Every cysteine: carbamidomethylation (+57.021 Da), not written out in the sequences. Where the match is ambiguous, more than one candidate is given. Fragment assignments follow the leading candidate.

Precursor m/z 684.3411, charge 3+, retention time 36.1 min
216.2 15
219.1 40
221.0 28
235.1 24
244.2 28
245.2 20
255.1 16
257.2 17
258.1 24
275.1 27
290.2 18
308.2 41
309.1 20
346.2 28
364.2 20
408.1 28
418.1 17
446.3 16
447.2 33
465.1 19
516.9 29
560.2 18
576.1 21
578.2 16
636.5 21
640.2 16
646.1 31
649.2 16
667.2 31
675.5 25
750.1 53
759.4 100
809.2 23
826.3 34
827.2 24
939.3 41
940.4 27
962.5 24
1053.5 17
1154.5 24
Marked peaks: y2 (275.1), y3 (346.2), y4 (447.2), y5 (576.1), y7 (826.3), y8 (939.3), y11^2 (646.1), y13^2 (759.4), y17^2 (962.5), b3 (216.2), y2-H2O (257.2), y2-NH3 (258.1), b4-H2O (255.1), b5-H2O (418.1), a5 (408.1), y8 isotope (940.4)
Shortlist:
1. GASGYVPEHTILSYETAQK, probability 0.99
Calculated mass: 2050.0007 Da
Mass error: +0.4 ppm
Explained intensity: 45%
Bond coverage: 10 of 18
Neutral mass: 2050.001 Da
Order not fixed by the main ion series: G1-A2, G4-V6, P7-E8, H9-I11, S13-Y14, Q18-K19

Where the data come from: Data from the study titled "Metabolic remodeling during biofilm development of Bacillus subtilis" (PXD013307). Sample origin: Bacillus subtilis subsp. subtilis NCIB 3610 = ATCC 6051 = DSM 10. Sample details: strain: NCIB 3610; material: pellicle biofilm cells; time: 28 h. Proteolytic enzyme: trypsin. The technique used to fragment the peptides was HCD. Low-resolution MS/MS; allow 0.5 m/z on fragment masses.